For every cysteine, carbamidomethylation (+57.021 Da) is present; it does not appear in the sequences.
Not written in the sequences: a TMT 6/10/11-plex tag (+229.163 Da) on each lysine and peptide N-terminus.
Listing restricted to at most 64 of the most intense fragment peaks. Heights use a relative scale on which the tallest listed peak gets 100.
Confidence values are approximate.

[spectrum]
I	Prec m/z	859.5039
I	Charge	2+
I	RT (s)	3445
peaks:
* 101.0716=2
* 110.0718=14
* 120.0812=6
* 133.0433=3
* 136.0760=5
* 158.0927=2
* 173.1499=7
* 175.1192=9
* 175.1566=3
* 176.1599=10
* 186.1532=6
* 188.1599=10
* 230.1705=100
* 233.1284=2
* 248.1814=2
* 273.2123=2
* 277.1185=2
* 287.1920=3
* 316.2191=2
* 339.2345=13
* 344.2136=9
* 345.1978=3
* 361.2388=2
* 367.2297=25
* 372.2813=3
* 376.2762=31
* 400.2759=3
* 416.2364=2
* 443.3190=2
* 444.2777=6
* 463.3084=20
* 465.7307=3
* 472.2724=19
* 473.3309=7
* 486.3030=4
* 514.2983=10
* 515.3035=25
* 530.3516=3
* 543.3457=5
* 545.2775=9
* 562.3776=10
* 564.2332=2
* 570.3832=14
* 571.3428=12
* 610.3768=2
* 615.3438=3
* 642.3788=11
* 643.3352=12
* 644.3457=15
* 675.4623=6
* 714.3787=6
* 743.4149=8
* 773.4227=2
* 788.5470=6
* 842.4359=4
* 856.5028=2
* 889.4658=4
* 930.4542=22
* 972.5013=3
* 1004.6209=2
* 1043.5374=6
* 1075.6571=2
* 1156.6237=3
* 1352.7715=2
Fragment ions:
376.2762 y1+ +K
463.3084 y2+ +S
562.3776 y3+ +V
675.4623 y4+ +L
788.5470 y5+ +I
1004.6209 y7+ +TD
1075.6571 y8+ +A
367.2297 b1+ +H
514.2983 b2+ +F
643.3352 b3+ +E
714.3787 b4+ +A
930.4542 b6+ +TD
465.7307 b6++
1043.5374 b7+ +I
1156.6237 b8+ +L
339.2345 a1+
486.3030 a2+
615.3438 a3+
110.0718 immonium H
120.0812 immonium F
230.1705 intact tag
Proposed peptides: {"HFEATDILVSK": "99%"}
Chemical formula: C73[13C]8H130N16[15N]2O22
Mass error: +6.8 ppm
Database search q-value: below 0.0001
Protein: Eukaryotic translation initiation factor 5B (Eif5b, Q05D44)
Protein positions: 1171-1181
Taxon: Mus musculus

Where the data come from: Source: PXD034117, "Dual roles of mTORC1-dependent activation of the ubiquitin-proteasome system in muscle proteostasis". Sample species: Mus musculus. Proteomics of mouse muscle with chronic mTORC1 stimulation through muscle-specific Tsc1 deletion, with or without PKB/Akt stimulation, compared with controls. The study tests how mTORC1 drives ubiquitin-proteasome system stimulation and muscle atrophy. The sample: material: skeletal muscle. Peptides were produced with trypsin as the protease. MS instrument: Q Exactive HF.